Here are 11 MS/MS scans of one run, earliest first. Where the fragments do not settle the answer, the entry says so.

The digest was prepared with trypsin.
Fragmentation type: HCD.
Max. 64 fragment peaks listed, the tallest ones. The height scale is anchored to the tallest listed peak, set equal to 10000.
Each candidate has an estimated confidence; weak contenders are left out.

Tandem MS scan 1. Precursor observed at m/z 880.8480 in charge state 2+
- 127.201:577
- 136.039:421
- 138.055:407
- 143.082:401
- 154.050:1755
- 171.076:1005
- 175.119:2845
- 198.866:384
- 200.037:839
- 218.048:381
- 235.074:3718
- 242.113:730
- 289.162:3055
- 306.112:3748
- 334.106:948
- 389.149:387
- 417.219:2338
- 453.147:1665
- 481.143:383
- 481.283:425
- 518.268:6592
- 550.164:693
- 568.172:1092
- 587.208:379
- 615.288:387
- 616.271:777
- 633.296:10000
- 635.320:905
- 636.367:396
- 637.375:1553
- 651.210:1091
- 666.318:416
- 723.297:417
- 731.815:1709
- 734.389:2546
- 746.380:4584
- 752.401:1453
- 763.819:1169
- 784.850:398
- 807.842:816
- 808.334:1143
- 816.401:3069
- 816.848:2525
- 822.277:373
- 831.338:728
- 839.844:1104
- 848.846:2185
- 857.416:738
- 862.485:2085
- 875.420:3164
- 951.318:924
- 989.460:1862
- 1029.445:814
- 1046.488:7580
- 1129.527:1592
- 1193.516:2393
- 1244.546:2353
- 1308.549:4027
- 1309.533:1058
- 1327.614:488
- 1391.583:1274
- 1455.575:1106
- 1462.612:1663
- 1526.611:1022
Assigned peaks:
633.296  y(5)
1046.488  y(9)
518.268  y(4)
746.380  y(6)
1308.549  y(11)
235.074  internal AM(diox)
875.420  y(7)
289.162  y(2)
175.119  y(1)
1193.516  y(10)
1244.546  y(11)-CH4SO
417.219  y(3)
848.846  p-CH4SO²⁺
989.460  y(8)
453.147  b(4)
1129.527  y(10)-CH4SO
568.172  b(5)
651.210  b(6)-CH4SO
951.318  b(9)-CH4SO
1029.445  y(9)-NH3
616.271  y(5)-NH3
857.416  y(7)-H2O
550.164  b(5)-H2O
615.288  y(5)-H2O
481.143  internal MAM(diox)D
822.277  b(8)-CH4SO
Possible peptides: {"SMAM(diox)DM(ox)GNEIDTQNR": 0.85}
Formula: C65H109N21O30S3
Mass error: +0.2 ppm
Protein's organism: Stylophora pistillata
Precursor neutral mass: 1759.681 Da

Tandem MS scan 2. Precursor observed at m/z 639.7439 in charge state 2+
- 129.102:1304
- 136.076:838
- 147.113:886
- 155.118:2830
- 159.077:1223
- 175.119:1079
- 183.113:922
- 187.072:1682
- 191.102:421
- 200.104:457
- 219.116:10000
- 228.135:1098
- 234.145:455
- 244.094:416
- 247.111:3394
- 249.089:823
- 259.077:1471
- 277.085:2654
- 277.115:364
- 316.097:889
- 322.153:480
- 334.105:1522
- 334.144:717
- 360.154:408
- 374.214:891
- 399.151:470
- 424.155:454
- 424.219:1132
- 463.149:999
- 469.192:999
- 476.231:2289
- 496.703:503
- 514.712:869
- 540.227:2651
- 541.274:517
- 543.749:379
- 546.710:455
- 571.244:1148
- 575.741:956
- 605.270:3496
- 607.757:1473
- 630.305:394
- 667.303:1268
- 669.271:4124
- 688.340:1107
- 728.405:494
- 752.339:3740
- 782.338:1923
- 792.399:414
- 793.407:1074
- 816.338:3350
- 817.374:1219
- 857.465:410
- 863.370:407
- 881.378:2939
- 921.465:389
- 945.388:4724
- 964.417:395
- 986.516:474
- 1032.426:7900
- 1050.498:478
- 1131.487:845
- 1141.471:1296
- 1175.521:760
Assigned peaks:
945.388  y(7)
669.271  y(5)
816.338  y(6)
540.227  y(4)
187.072  b(2)
334.105  b(3)
159.077  a(2)
175.119  y(1)
469.192  y(3)
463.149  b(4)
316.097  b(3)-H2O
514.712  y(8)-CH4SO²⁺
399.151  b(4)-CH4SO
546.710  y(8)²⁺
424.155  internal M(ox)EF
Possible peptides: {"GEM(ox)EFEAMM(diox)R": 0.45, "GEM(ox)EFEAM(diox)MR": 0.45}
Precursor neutral mass: 1277.473 Da

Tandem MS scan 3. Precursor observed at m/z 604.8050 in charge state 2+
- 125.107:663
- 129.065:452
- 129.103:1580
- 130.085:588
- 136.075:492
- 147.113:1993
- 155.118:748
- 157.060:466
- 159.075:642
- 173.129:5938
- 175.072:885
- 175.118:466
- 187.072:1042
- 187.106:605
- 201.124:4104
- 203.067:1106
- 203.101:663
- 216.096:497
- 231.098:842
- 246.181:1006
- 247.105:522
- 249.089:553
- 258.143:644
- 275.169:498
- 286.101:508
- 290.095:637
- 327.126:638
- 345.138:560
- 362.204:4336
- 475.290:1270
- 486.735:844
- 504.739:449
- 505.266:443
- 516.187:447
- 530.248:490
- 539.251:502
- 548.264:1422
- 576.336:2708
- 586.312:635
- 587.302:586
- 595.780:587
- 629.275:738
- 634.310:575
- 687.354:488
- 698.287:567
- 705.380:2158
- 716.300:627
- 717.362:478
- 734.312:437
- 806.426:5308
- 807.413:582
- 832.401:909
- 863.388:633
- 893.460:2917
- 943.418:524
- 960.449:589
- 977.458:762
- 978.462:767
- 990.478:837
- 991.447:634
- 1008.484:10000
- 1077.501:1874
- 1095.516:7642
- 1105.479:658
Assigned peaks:
1008.484  y(9)
1095.516  y(10)
173.129  a(2)
806.426  y(7)
362.204  y(3)
201.124  b(2)
893.460  y(8)
576.336  y(5)
705.380  y(6)
147.113  y(1)
1077.501  y(10)-H2O
129.103  y(1)-H2O
548.264  y(10)²⁺
475.290  y(4)
203.067  internal SN(deam)
175.072  internal SN(deam)-CO
231.098  internal TE
990.478  y(9)-H2O
203.101  internal TE-CO
258.143  y(2)-NH3
130.085  y(1)-NH3
539.251  y(10)-H2O²⁺
275.169  y(2)
216.096  internal SQ
Possible peptides: {"LSN(deam)STETISQK": 0.99}
Formula: C49H85N13O22
Mass error: +1.8 ppm
Precursor neutral mass: 1207.595 Da

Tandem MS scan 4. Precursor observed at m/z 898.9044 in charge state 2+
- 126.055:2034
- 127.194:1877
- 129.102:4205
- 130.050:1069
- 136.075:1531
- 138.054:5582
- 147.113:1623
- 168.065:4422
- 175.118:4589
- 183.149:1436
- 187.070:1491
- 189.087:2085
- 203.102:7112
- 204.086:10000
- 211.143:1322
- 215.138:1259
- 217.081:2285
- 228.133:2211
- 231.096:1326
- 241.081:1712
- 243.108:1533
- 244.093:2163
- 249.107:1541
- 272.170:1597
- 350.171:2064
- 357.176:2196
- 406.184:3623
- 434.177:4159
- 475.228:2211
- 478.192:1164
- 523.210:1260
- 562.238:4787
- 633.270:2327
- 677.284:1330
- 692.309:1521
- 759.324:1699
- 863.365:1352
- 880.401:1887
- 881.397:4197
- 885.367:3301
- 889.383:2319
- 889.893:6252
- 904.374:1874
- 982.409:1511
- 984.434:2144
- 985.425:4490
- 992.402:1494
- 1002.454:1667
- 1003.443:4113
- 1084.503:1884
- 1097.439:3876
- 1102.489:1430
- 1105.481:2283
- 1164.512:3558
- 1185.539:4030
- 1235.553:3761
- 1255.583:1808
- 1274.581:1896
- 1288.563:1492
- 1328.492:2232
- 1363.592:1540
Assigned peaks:
889.893  p-H2O²⁺
562.238  b(5)
129.102  y(1)-H2O
434.177  b(4)
1235.553  y(11)
406.184  a(4)
1164.512  y(10)
633.270  b(6)
1105.481  b(10)
147.113  y(1)
692.309  y(6)
992.402  b(9)
1288.563  b(12)-NH3
863.365  b(8)
Possible peptides: {"Q(-nh3)QGHQATEEIAEESEK": 0.15, "QQ(-nh3)GHQATEEIAEESEK": 0.15, "QQGHQ(-nh3)ATEEIAEESEK": 0.05}
Precursor neutral mass: 1795.794 Da

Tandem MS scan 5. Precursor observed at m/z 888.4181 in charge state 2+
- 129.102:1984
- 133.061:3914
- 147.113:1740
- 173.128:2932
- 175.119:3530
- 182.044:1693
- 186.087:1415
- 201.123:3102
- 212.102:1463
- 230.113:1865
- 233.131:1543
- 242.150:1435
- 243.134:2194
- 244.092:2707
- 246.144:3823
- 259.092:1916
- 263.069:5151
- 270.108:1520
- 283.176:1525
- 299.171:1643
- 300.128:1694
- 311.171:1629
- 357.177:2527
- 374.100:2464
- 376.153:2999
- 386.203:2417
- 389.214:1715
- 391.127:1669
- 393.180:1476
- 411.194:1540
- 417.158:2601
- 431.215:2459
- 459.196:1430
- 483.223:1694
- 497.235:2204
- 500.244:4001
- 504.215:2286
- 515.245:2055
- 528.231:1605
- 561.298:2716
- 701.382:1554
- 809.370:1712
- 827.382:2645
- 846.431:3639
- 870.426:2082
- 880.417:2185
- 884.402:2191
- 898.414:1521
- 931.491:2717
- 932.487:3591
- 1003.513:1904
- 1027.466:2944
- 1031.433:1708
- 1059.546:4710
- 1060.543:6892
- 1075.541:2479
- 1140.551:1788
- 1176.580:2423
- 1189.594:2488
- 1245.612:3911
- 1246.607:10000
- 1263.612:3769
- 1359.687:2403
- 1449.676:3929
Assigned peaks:
1246.607  y(12)
1060.543  y(10)
932.487  y(8)
175.119  y(1)
244.092  internal GEG
417.158  b(4)
357.177  internal LGEG
1189.594  y(11)
1359.687  y(13)
1003.513  y(9)
230.113  internal GAT
389.214  y(3)
809.370  y(15)²⁺
270.108  b(3)-H2O
212.102  internal GAT-H2O
Possible peptides: {"ASEELGEGATEAQ(deam)IVDR": 0.90}
Formula: C72H118N20O32
Mass error: -0.3 ppm
Precursor neutral mass: 1774.822 Da

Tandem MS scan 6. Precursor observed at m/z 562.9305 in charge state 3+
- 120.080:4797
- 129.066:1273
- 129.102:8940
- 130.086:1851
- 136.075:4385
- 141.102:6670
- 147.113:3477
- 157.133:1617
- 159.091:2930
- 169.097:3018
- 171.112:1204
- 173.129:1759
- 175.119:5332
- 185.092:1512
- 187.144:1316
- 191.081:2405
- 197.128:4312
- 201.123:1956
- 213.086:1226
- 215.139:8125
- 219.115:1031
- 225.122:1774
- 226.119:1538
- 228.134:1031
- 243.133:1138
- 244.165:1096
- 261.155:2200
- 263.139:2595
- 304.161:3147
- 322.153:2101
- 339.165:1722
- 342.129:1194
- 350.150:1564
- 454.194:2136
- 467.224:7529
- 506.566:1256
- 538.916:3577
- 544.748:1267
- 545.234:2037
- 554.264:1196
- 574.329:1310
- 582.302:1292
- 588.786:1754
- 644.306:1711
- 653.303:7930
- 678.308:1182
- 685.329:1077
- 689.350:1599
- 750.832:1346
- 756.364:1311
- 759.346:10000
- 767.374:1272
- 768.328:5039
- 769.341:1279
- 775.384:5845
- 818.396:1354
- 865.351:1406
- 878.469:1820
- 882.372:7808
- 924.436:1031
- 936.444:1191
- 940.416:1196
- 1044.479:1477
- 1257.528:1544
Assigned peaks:
759.346  y(13)²⁺
129.102  y(1)-H2O
653.303  y(11)²⁺
141.102  a(2)
120.080  immonium F
538.916  y(14)³⁺
147.113  y(1)
169.097  b(2)
261.155  y(2)
130.086  y(1)-NH3
588.786  y(10)²⁺
644.306  y(11)-H2O²⁺
750.832  y(13)-NH3²⁺
506.566  y(13)³⁺
342.129  internal PDE
Possible peptides: {"APPDEPGREAEFENK selected as M+1": 0.85}
Formula: C72H108N20O27
Precursor neutral mass: 1685.770 Da (M+1 peak)

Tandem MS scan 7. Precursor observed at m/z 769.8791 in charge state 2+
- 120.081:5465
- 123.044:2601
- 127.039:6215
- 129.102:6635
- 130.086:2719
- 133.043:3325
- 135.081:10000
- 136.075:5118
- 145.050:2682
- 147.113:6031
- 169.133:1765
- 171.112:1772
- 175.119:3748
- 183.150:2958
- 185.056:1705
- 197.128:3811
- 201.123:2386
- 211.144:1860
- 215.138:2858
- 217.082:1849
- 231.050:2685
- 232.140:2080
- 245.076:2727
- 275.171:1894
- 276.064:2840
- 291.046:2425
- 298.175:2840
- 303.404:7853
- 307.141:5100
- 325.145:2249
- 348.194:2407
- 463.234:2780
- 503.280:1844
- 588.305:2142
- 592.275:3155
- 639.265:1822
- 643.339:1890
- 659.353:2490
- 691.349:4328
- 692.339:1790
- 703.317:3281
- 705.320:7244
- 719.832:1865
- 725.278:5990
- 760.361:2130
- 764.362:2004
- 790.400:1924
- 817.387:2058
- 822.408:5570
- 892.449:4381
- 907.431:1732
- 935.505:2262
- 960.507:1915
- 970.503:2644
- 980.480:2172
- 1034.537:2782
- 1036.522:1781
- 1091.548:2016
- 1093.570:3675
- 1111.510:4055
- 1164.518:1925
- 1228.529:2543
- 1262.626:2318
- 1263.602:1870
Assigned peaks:
822.408  y(8)
136.075  immonium Y
175.119  y(1)
1093.570  y(11)
659.353  y(7)
935.505  y(9)
588.305  y(6)
232.140  y(2)
1036.522  y(10)
Possible peptides: {"AADSTGTLYAGLADGR": 0.90}
Formula: C64H103N19O25
Mass error: +4.2 ppm
Protein's organism: Stylophora pistillata
Precursor neutral mass: 1537.744 Da
Termini: one end was not made by the enzyme

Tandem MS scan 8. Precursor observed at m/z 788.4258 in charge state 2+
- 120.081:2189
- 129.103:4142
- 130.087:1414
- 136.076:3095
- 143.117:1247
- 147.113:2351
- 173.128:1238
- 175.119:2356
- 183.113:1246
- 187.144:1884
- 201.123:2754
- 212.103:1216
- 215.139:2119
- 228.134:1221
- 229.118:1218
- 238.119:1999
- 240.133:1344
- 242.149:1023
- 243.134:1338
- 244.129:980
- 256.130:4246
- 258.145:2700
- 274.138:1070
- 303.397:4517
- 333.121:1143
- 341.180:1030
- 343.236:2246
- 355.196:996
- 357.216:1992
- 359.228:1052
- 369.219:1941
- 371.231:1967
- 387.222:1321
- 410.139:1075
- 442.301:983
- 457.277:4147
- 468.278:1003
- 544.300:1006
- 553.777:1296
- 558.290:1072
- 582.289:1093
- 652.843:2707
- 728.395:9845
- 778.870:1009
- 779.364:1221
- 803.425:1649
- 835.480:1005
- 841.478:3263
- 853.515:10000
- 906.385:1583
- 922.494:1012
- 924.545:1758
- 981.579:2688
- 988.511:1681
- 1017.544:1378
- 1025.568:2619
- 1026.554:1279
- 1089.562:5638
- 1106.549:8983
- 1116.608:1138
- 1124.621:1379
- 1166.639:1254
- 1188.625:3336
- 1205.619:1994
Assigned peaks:
728.395  y(7)
1089.562  y(10)
256.130  b(3)-H2O
457.277  y(4)
129.103  y(1)-H2O
1188.625  y(11)
841.478  y(8)
1025.568  y(10)-CH4SO
147.113  y(1)
369.219  b(4)-H2O
988.511  y(9)
130.087  y(1)-NH3
387.222  b(4)
582.289  internal PSSPNV
274.138  b(3)
359.228  a(4)
544.300  y(5)
468.278  b(5)-H2O
Possible peptides: {"ATTIVTM(ox)LPSSPNVK selected as M+1": 0.99}
Formula: C68H119N17O23S
Precursor neutral mass: 1574.837 Da (M+1 peak)

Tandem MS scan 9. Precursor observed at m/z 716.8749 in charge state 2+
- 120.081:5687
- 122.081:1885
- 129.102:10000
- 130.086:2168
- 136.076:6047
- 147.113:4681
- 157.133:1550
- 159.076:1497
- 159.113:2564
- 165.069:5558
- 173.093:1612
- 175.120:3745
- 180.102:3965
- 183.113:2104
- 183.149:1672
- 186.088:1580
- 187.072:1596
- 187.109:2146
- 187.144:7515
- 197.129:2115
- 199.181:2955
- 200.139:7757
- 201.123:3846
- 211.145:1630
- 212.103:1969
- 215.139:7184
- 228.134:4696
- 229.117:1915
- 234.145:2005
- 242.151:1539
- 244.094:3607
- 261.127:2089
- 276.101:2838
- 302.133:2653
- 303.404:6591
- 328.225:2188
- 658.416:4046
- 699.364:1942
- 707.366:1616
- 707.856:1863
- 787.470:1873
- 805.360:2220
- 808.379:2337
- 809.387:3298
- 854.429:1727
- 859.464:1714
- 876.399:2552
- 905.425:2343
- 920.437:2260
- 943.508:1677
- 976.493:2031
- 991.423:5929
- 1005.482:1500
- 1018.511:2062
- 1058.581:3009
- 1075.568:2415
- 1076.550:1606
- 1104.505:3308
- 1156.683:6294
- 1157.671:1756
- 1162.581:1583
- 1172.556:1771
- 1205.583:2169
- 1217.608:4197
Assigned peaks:
187.144  a(2)
215.139  b(2)
991.423  y(9)
228.134  internal AGV
1217.608  y(11)
175.120  y(1)
1104.505  y(10)
876.399  y(8)
805.360  y(7)
328.225  b(3)
197.129  b(2)-H2O
707.856  p-NH3²⁺
707.366  p-H2O²⁺
Possible peptides: {"TILLDANC(cam)EAGVR selected as M+1": 0.90}
Formula: C59H102N18O21S
Protein's organism: Stylophora pistillata
Precursor neutral mass: 1431.735 Da (M+1 peak)

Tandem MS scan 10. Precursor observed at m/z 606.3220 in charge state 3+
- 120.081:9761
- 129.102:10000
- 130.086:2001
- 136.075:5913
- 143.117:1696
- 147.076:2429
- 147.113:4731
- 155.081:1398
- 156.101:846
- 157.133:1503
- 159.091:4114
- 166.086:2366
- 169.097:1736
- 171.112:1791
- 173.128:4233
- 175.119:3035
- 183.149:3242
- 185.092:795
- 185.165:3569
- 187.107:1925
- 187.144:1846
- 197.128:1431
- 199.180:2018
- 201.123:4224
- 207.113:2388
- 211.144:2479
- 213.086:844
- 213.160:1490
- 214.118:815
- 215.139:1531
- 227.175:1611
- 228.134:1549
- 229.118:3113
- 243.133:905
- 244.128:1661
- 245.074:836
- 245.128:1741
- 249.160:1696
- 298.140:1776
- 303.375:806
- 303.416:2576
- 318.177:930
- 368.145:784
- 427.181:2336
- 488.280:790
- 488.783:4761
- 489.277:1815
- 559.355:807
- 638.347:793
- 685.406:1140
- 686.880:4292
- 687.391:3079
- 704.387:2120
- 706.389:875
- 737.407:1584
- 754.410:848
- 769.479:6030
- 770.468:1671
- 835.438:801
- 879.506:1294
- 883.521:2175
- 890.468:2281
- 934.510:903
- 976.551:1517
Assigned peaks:
129.102  y(1)-H2O
120.081  immonium F
147.113  y(1)
686.880  y(12)²⁺
427.181  b(4)-H2O
130.086  y(1)-NH3
244.128  y(2)-NH3
737.407  y(13)²⁺
318.177  y(3)
245.074  b(2)
559.355  y(5)
835.438  y(15)-H2O²⁺
638.347  y(11)²⁺
Possible peptides: {"EDVTPN(deam)NFLNILKGNK": 0.30, "EDVTPNN(deam)FLNILKGNK": 0.30, "EDVTPNNFLN(deam)ILKGNK": 0.20}
Precursor neutral mass: 1815.944 Da

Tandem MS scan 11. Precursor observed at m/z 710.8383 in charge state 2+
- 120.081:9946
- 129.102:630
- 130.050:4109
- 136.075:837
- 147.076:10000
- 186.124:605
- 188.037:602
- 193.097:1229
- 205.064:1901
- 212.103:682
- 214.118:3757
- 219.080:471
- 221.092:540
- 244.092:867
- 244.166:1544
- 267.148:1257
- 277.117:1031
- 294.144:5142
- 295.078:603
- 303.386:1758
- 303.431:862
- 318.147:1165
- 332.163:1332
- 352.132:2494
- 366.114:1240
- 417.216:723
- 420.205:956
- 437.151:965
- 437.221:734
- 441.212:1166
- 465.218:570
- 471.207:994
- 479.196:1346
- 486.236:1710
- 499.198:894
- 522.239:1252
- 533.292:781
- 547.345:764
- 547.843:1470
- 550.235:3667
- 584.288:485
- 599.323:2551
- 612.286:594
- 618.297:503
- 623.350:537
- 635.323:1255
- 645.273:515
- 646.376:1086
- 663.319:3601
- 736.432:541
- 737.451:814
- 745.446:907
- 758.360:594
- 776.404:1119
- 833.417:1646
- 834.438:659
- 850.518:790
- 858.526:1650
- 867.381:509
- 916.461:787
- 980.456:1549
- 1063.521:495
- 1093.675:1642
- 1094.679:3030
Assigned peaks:
147.076  y(1)
120.081  immonium F
294.144  y(2)
130.050  y(1)-NH3
550.235  b(5)
663.319  b(6)
352.132  internal GM(ox)F
205.064  internal GM(ox)
833.417  b(8)
980.456  b(9)
479.196  b(4)
635.323  a(6)
522.239  a(5)
366.114  internal AMM(diox)
441.212  y(3)
318.147  internal IGM(ox)
776.404  b(7)
277.117  y(2)-NH3
437.151  internal AMM(diox)A
499.198  internal GM(ox)FF
916.461  b(9)-CH4SO
295.078  internal MM(diox)
758.360  y(6)
465.218  internal IGM(ox)F
645.273  y(5)
Possible peptides: {"LAMM(diox)AIIGM(ox)FFQ": 0.50, "LAM(diox)MAIIGM(ox)FFQ": 0.40}
Precursor neutral mass: 1419.662 Da